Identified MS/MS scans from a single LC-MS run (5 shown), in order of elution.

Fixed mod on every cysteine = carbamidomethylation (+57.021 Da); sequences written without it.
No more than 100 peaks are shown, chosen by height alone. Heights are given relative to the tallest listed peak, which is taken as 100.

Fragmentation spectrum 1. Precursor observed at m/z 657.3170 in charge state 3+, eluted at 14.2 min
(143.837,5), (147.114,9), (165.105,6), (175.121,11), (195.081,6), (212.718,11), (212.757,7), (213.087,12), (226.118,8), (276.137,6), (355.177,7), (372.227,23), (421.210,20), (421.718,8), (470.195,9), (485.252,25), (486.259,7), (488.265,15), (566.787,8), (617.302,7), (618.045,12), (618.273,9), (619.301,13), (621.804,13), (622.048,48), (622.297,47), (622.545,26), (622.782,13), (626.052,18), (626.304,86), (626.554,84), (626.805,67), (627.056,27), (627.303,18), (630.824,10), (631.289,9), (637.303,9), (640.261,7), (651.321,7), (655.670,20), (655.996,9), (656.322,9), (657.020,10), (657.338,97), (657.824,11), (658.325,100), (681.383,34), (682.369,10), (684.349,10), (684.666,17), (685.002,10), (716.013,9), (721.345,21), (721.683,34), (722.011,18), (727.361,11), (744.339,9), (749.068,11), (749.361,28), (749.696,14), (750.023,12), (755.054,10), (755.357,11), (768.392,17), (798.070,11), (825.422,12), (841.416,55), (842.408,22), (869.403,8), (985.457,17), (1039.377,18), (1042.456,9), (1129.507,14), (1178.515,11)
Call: RAQEPVSGCGSPEQDPQK
Match confidence: 0.99
Could also be: n/a
Fragment annotation:
| m/z | ion |
|---|---|
| 841.416 | y7+ |
| 681.383 | b6+ |
| 485.252 | b4+ |
| 372.227 | y3+ |
| 421.210 | y7++ |
| 985.457 | b9+ |
| 768.392 | b7+ |
| 1129.507 | b11+ |
| 825.422 | b8+ |
| 744.339 | y6+ |
| 147.114 | y1+ |
| 1042.456 | b10+ |
| 486.259 | b4+ iso1 |

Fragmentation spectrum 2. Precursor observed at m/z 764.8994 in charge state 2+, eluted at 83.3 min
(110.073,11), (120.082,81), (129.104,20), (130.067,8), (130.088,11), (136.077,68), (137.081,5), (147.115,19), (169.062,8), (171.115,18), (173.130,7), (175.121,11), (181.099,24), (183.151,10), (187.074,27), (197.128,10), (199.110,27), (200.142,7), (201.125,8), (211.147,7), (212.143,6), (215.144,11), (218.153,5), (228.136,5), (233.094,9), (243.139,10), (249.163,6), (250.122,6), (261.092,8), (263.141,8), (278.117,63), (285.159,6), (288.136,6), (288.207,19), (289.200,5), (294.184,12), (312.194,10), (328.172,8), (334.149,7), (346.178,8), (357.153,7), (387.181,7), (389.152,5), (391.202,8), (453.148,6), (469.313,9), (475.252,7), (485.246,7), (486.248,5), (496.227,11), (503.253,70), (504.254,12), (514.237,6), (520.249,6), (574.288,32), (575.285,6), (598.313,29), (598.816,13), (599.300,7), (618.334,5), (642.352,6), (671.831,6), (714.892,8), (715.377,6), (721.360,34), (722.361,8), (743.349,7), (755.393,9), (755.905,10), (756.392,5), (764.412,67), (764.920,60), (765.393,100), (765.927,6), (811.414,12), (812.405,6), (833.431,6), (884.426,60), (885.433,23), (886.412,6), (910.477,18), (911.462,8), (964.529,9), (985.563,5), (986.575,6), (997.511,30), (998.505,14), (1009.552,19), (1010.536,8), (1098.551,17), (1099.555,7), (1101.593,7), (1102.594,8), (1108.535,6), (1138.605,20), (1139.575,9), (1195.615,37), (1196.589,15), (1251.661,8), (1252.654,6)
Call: YNIEVVCEYIVK
Match confidence: 0.99
Could also be: n/a
Fragment annotation:
| m/z | ion |
|---|---|
| 136.077 | immonium Y |
| 278.117 | b2+ |
| 129.104 | y1-H2O+ |
| 1138.605 | y9+ |
| 1009.552 | y8+ |
| 147.115 | y1+ |
| 910.477 | y7+ |
| 811.414 | y6+ |
| 130.088 | y1-NH3+ |
| 391.202 | b3+ |
| 261.092 | b2-NH3+ |
| 250.122 | a2+ |
| 520.249 | b4+ |
| 137.081 | immonium Y iso1 |

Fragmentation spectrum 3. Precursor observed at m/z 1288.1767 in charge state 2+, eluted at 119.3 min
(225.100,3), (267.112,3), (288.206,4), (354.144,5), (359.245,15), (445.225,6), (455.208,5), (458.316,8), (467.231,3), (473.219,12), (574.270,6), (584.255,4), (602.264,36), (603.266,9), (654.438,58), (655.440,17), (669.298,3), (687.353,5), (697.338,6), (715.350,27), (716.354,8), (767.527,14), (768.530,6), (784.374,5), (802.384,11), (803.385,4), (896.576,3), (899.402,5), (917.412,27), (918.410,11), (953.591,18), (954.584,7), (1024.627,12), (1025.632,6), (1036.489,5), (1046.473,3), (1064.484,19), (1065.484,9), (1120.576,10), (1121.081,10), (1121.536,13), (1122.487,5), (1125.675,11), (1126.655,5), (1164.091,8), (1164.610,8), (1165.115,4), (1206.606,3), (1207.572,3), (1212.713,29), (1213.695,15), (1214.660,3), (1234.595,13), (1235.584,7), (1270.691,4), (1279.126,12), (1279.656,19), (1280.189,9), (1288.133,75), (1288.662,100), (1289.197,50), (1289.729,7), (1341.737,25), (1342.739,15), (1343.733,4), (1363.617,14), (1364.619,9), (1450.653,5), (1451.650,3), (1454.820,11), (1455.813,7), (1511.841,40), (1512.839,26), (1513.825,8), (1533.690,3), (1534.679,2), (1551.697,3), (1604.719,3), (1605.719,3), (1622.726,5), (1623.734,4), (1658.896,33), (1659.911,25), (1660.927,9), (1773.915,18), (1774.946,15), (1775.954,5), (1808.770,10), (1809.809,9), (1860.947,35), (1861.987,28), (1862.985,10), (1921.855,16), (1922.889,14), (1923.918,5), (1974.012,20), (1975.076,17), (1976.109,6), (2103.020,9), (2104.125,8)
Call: TFSHELSDFGLESTAGEIPVVAIR
Match confidence: 0.99
Could also be: n/a
Fragment annotation:
| m/z | ion |
|---|---|
| 654.438 | y6+ |
| 1511.841 | y15+ |
| 602.264 | b5+ |
| 1860.947 | y18+ |
| 1658.896 | y16+ |
| 1212.713 | y12+ |
| 715.350 | b6+ |
| 917.412 | b8+ |
| 1512.839 | y15+ iso1 |
| 1659.911 | y16+ iso1 |
| 1341.737 | y13+ |
| 1064.484 | b9+ |
| 1279.656 | parent-NH3++ |
| 953.591 | y9+ |
| 1773.915 | y17+ |
| 655.440 | y6+ iso1 |
| 1921.855 | b18+ |
| 359.245 | y3+ |
| 1342.739 | y13+ iso1 |
| 767.527 | y7+ |
| 1363.617 | b12+ |
| 1234.595 | b11+ |
| 473.219 | b4+ |
| 1279.126 | parent-H2O++ |
| 1024.627 | y10+ |
| 1125.675 | y11+ |
| 802.384 | b7+ |
| 1454.820 | y14+ |
| 918.410 | b8+ iso1 |
| 1120.576 | y21++ |
| 1121.081 | y21++ iso1 |
| 1808.770 | b17+ |
| 603.266 | b5+ iso1 |
| 1065.484 | b9+ iso1 |
| 1364.619 | b12+ iso1 |
| 1660.927 | y16+ iso2 |
| 458.316 | y4+ |
| 1164.091 | y22++ |
| 716.354 | b6+ iso1 |
| 1455.813 | y14+ iso1 |
| 574.270 | a5+ |
| 1025.632 | y10+ iso1 |
| 445.225 | a4+ |
| 697.338 | b6-H2O+ |
| 768.530 | y7+ iso1 |
| 784.374 | b7-H2O+ |
| 899.402 | b8-H2O+ |
| 1622.726 | b15+ |
| 455.208 | b4-H2O+ |
| 354.144 | int. SHE |
| 1036.489 | a9+ |
| 687.353 | a6+ |
| 1450.653 | b13+ |
| 288.206 | y2+ |
| 803.385 | b7+ iso1 |
| 1623.734 | b15+ iso1 |
| 1343.733 | y13+ iso2 |
| 584.255 | b5-H2O+ |
| 896.576 | y8+ |
| 225.100 | int. SH |
| 1046.473 | b9-H2O+ |
| 1604.719 | b15-H2O+ |
| 267.112 | int. HE |
| 1451.650 | b13+ iso1 |
| 1533.690 | b14-H2O+ |
| 467.231 | int. SHEL |
| 1551.697 | b14+ |
| 1605.719 | b15-H2O+ iso1 |

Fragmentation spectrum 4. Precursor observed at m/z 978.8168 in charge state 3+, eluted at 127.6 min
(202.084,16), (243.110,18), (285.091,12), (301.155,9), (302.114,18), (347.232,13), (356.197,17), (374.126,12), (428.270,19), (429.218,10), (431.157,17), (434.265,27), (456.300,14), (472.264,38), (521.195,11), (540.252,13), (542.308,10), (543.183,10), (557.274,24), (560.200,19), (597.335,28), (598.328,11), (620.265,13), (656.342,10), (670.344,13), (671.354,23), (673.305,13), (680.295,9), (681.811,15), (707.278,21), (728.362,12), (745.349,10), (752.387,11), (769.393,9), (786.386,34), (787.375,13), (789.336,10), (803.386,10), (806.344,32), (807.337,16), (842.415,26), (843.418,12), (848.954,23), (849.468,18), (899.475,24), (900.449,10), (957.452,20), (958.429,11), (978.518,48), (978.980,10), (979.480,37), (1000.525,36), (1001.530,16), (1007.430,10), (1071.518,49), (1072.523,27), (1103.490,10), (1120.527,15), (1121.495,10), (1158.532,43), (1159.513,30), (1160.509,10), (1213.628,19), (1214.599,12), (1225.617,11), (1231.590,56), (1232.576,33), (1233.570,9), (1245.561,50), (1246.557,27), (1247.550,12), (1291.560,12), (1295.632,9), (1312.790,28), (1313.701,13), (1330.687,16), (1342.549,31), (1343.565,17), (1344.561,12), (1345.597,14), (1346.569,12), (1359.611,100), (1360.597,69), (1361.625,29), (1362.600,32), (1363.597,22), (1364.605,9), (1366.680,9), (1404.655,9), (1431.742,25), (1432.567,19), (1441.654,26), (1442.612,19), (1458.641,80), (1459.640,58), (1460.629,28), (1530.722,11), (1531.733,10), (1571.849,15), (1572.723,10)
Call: GKDAIMETMADQIVTVCATLDENPGVR
Match confidence: 0.90
Could also be: n/a
Fragment annotation:
| m/z | ion |
|---|---|
| 1231.590 | y11+ |
| 1245.561 | b23-NH3++ |
| 1000.525 | y9+ |
| 786.386 | y7+ |
| 899.475 | y8+ |
| 671.354 | y6+ |
| 428.270 | y4+ |
| 1001.530 | y9+ iso1 |
| 1291.560 | b12+ |
| 542.308 | y5+ |
| 745.349 | b7+ |
| 301.155 | b3+ |
| 1404.655 | b13+ |

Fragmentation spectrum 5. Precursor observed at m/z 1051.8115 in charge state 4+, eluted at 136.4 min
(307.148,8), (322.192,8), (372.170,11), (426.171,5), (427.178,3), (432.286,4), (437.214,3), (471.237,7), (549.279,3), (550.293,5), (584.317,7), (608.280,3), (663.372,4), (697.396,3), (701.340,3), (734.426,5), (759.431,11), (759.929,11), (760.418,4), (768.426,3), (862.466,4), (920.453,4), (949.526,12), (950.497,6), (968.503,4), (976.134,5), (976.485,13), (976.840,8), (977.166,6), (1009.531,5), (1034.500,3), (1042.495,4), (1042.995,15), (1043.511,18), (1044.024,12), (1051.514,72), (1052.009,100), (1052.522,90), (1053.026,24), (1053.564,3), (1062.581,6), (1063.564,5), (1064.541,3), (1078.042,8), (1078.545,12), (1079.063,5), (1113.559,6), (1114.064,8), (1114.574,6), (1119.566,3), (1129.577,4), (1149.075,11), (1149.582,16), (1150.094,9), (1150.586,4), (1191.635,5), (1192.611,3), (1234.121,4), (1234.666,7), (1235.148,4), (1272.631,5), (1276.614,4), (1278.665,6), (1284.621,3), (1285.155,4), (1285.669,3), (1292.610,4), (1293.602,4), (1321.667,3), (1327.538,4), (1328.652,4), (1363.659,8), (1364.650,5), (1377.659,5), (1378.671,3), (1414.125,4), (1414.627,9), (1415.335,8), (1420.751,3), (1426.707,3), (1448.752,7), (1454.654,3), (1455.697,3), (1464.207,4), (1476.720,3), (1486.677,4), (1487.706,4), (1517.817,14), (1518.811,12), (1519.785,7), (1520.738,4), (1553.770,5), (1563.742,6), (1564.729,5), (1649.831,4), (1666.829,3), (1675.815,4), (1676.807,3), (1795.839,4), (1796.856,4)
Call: SHFVLIAGEPLREPVIQHGPFVMNTNEEISQAILDFR
Match confidence: 0.90
Could also be: n/a
Fragment annotation:
| m/z | ion |
|---|---|
| 949.526 | y8+ |
| 372.170 | b3+ |
| 322.192 | y2+ |
| 584.317 | b5+ |
| 471.237 | b4+ |
| 1062.581 | y9+ |
| 1191.635 | y10+ |
| 550.293 | y4+ |
| 734.426 | y6+ |
| 862.466 | y7+ |
| 1520.738 | y26++ |
| 1649.831 | y14+ |
| 663.372 | y5+ |
| 697.396 | b6+ |
| 768.426 | b7+ |
| 437.214 | y3+ |

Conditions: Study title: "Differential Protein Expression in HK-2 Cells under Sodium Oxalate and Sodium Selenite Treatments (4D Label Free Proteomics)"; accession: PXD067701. Origin (species): Homo sapiens. Urea lysis, FASP trypsin digestion; nanoLC (EASY nLC 1200, 30 cm C18, 150 min gradient) on Q Exactive HF-X, data-dependent acquisition, HCD top 60. Recorded for this sample: strain: HK-2; material: cells. Proteins were digested with trypsin. Fragmented by HCD.